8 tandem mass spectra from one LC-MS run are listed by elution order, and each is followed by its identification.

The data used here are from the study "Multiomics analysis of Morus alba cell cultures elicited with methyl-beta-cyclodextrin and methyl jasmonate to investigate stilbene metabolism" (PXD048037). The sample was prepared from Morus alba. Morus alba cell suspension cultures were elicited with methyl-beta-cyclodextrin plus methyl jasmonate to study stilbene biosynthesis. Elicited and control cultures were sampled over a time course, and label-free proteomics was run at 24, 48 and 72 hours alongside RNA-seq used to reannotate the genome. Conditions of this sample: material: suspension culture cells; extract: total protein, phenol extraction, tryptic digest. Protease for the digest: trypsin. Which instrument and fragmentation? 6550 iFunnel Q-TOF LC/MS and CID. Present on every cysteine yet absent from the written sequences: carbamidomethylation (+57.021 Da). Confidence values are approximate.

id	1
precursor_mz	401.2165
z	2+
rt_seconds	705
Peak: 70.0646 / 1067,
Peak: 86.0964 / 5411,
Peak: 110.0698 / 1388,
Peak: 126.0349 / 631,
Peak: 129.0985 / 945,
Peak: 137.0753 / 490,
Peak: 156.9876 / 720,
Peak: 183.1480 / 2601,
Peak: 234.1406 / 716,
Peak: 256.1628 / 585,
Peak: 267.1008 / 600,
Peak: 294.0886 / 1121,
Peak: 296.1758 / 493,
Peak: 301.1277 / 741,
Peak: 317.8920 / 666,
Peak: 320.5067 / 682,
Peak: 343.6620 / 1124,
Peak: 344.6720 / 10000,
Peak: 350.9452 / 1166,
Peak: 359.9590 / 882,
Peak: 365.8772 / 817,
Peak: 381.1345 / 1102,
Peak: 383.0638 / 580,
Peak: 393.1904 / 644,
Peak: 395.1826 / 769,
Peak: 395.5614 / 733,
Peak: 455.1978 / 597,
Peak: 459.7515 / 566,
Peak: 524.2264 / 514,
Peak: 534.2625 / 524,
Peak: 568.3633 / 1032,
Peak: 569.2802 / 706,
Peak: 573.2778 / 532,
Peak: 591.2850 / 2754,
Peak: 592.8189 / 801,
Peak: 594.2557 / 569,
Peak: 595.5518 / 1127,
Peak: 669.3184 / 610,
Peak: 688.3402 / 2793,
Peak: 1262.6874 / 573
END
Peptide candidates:
1. LPGYHSK: 0.98
Explained peaks: y2+ at 234.1406, y4+ at 534.2625, y5+ at 591.2850, y6+ at 688.3402, y6++ at 344.6720, y5-H2O+ at 573.2778, a2+ at 183.1480, internal YH at 301.1277, internal PGYH at 455.1978, Imm-P at 70.0646, Imm-L/I at 86.0964, Imm-H at 110.0698

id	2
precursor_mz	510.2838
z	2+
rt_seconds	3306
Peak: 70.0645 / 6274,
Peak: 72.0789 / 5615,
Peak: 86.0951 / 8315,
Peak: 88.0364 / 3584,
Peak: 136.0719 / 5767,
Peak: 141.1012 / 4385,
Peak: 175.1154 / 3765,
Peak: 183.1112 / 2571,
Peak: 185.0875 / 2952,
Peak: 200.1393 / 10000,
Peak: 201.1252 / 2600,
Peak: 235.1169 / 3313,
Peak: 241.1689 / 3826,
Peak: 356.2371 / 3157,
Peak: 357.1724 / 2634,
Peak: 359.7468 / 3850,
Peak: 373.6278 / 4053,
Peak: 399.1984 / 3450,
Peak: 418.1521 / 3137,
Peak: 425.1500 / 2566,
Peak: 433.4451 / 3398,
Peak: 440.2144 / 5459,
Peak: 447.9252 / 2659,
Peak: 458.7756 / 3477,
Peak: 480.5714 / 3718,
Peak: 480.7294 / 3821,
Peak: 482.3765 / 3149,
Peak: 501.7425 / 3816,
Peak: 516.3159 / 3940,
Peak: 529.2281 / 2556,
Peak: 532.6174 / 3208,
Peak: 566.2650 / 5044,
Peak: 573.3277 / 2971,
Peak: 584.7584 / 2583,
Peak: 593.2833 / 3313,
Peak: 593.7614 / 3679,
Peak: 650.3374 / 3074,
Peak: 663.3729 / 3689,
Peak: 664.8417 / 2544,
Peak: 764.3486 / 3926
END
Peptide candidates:
1. LDQFLIDR: 0.90
Explained peaks: y4+ at 516.3159, y5+ at 663.3729, b3+ at 357.1724, a2+ at 201.1252, Imm-L/I at 86.0951

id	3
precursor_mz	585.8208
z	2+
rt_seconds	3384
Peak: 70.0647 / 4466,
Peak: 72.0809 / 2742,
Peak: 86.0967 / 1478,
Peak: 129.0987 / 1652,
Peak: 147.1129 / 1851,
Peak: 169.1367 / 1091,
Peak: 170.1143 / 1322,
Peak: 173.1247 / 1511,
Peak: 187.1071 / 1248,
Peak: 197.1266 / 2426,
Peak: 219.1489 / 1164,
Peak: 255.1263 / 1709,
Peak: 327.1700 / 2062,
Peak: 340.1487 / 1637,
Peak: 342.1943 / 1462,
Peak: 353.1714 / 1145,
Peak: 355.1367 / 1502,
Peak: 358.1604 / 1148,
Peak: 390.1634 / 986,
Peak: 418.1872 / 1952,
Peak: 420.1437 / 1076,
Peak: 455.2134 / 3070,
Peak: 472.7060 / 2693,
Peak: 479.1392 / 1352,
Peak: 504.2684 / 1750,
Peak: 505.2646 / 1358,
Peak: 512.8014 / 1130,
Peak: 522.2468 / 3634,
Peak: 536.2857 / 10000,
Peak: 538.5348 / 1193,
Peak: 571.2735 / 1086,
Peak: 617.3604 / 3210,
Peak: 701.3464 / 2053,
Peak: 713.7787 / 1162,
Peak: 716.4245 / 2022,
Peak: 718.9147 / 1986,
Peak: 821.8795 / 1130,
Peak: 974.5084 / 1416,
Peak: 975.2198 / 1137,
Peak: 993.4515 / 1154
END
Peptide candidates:
1. VPEEVLESIR: 0.99
Explained peaks: y4+ at 504.2684, y5+ at 617.3604, y6+ at 716.4245, y8+ at 974.5084, y9++ at 536.2857, b2+ at 197.1266, b4+ at 455.2134, a2+ at 169.1367, internal EEV-H2O at 340.1487, internal EEV at 358.1604, Imm-P at 70.0647, Imm-V at 72.0809, Imm-L/I at 86.0967

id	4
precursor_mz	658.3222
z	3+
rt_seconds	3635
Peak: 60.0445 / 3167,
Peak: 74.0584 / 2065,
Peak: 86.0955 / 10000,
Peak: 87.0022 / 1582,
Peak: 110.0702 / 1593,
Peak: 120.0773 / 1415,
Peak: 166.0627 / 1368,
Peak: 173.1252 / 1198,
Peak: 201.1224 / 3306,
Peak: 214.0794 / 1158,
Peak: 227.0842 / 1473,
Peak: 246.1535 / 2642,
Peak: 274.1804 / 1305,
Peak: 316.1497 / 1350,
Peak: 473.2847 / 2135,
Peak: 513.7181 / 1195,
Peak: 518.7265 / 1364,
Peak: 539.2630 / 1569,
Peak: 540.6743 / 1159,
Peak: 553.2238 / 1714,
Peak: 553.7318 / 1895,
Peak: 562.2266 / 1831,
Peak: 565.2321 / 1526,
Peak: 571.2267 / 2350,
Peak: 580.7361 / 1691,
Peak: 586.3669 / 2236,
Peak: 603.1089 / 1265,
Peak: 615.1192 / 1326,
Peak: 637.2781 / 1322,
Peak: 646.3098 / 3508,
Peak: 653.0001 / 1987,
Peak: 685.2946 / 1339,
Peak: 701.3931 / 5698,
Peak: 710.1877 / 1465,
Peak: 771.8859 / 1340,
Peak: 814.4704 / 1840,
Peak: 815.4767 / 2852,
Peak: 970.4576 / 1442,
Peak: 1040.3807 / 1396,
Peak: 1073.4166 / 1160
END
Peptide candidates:
1. YTHYMTSSTSIDLNLAR: 0.90
Explained peaks: y2+ at 246.1535, y4+ at 473.2847, y5+ at 586.3669, y6+ at 701.3931, y7+ at 814.4704, b4+ at 565.2321, b10-H2O++ at 571.2267, b12-H2O++ at 685.2946, internal SID at 316.1497, Imm-S at 60.0445, Imm-T at 74.0584, Imm-L/I at 86.0955, Imm-H at 110.0702

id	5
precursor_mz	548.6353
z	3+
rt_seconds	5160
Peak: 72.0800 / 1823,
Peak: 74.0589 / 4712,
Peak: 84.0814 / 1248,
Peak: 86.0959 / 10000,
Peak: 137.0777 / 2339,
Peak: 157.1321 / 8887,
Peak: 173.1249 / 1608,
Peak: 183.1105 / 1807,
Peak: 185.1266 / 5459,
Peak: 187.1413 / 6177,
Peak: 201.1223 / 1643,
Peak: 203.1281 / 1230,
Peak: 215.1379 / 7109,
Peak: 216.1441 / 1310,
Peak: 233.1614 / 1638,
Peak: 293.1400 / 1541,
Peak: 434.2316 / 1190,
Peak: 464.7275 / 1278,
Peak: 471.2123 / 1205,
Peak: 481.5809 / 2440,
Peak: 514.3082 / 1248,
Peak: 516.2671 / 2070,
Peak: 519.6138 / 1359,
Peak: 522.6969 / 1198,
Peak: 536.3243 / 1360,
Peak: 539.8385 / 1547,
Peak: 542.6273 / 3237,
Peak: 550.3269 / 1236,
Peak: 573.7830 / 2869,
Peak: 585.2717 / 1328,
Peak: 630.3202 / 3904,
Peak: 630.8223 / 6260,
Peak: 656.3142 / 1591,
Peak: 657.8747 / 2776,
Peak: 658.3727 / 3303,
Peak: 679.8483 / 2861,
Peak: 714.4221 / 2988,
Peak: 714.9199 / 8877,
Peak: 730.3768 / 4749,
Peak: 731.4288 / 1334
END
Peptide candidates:
1. ALTVLDYLVAHGSER: 0.90
Explained peaks: y5+ at 585.2717, y5++ at 293.1400, y6+ at 656.3142, y9++ at 516.2671, y10++ at 573.7830, y11++ at 630.3202, y12++ at 679.8483, y13++ at 730.3768, b2+ at 185.1266, a2+ at 157.1321, prec-H2O+++ at 542.6273, internal TV-H2O at 183.1105, internal LT-CO at 187.1413, internal TV at 201.1223, internal LT at 215.1379, Imm-V at 72.0800, Imm-T at 74.0589, Imm-L/I at 86.0959

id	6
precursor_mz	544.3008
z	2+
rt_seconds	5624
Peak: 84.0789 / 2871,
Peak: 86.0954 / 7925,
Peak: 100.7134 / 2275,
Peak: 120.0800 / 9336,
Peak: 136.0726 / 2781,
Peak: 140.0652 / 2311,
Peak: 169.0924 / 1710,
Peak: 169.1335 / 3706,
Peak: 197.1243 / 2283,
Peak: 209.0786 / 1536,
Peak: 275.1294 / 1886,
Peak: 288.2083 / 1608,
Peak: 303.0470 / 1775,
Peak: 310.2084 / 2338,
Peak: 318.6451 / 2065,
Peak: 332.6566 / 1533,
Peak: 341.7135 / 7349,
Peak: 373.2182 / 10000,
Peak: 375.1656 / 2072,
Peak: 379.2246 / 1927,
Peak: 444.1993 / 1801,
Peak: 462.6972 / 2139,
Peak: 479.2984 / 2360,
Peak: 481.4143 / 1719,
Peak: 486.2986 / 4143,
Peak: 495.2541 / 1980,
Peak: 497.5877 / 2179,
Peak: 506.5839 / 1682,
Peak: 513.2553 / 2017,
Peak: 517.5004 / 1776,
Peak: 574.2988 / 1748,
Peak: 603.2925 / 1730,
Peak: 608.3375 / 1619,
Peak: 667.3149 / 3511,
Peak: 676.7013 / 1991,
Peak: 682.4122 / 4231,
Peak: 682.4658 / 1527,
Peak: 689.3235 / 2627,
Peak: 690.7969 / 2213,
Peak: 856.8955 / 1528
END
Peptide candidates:
1. (-17.03)-QFFPVLPTR: 0.90
Explained peaks: y3+ at 373.2182, y4+ at 486.2986, y6+ at 682.4122, y6++ at 341.7135, Imm-L/I at 86.0954, Imm-F at 120.0800

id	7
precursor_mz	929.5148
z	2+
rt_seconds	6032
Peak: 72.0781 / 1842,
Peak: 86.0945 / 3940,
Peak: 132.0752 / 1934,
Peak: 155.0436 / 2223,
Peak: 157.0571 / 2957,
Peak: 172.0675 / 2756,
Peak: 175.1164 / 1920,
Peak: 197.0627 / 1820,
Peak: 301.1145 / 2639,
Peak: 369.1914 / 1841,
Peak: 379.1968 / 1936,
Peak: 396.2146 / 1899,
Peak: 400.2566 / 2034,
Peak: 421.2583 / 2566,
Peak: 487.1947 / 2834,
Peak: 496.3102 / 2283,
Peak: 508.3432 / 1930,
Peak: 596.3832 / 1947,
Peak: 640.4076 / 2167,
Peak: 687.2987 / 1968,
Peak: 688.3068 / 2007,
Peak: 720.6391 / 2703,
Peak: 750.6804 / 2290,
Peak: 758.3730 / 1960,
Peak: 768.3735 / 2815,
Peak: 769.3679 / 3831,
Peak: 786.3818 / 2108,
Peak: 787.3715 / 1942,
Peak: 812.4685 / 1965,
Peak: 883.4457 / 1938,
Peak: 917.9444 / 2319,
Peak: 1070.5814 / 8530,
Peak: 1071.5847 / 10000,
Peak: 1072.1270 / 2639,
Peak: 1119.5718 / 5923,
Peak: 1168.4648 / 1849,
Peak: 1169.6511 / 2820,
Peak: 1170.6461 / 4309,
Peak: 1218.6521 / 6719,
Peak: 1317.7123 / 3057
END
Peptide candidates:
1. LLSNLVVLDGEGNLFVR: 0.90
Explained peaks: y1+ at 175.1164, y3+ at 421.2583, y10+ at 1119.5718, y11+ at 1218.6521, y12+ at 1317.7123, b6+ at 640.4076, internal EGN at 301.1145, Imm-V at 72.0781, Imm-L/I at 86.0945

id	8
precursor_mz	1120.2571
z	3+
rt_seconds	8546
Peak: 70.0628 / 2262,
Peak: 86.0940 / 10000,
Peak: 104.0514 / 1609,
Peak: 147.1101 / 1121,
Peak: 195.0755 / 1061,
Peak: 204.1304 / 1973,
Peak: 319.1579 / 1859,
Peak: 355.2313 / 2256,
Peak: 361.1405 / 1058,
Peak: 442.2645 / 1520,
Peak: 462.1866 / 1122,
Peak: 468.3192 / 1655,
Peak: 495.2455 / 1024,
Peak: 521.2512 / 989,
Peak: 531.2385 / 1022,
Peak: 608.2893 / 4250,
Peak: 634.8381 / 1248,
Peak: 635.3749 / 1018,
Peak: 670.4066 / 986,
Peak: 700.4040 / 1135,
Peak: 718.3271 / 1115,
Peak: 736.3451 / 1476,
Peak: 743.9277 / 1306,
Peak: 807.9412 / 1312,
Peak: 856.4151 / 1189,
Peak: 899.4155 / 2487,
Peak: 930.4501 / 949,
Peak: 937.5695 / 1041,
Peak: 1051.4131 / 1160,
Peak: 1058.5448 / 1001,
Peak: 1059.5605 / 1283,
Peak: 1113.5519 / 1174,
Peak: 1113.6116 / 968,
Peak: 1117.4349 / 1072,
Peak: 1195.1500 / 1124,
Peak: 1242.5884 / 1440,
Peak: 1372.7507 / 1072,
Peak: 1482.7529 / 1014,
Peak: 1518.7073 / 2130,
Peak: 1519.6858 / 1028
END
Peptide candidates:
1. QLLLTTPGLGEYISGAILFEETLYQSTTDGK: 0.90
Explained peaks: y1+ at 147.1101, y2+ at 204.1304, y3+ at 319.1579, y5+ at 521.2512, y6+ at 608.2893, y7+ at 736.3451, y8+ at 899.4155, y10+ at 1113.5519, y11+ at 1242.5884, y13+ at 1518.7073, b3+ at 355.2313, b4+ at 468.3192, b6+ at 670.4066, b9+ at 937.5695, y7-H2O+ at 718.3271, Imm-P at 70.0628, Imm-L/I at 86.0940